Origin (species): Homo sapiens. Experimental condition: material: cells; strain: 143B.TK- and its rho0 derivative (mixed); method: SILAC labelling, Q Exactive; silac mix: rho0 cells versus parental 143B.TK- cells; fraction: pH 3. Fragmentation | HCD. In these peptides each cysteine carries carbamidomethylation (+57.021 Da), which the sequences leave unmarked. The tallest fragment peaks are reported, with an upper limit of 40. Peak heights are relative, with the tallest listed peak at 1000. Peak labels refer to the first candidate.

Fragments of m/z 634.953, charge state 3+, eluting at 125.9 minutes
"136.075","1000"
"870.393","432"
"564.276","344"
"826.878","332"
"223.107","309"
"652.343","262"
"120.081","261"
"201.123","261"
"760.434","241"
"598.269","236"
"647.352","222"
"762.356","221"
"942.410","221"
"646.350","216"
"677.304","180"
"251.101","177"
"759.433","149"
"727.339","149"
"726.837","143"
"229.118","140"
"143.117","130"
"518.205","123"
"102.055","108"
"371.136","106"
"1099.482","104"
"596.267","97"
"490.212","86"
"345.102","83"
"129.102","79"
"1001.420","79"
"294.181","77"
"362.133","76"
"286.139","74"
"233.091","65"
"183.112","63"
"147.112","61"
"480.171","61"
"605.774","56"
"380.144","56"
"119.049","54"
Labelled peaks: y1 at 147.112, y2 at 294.181, y5 at 652.343, y11^2+ at 677.304, y12^2+ at 726.837, y13^2+ at 762.356, y14^2+ at 826.878, y15^2+ at 870.393, b2 at 251.101, b3 at 380.144, y1-H2O at 129.102, b2-H2O at 233.091, b3-H2O at 362.133, a2 at 223.107, int(VAD) at 286.139, imm(E) at 102.055, imm(F) at 120.081, imm(Y) at 136.075, y12^2+ iso1 at 727.339
Candidate sequences:
- YSEAVADREDDPNFFK (prob. 99%)
PTMs: none; Formula: C84H119N21O30; Source protein: Glutamate dehydrogenase 1, mitochondrial (GLUD1, P00367); Measured neutral mass: 1901.837 Da; Stretches of unproven order: A6-D11, P12-F14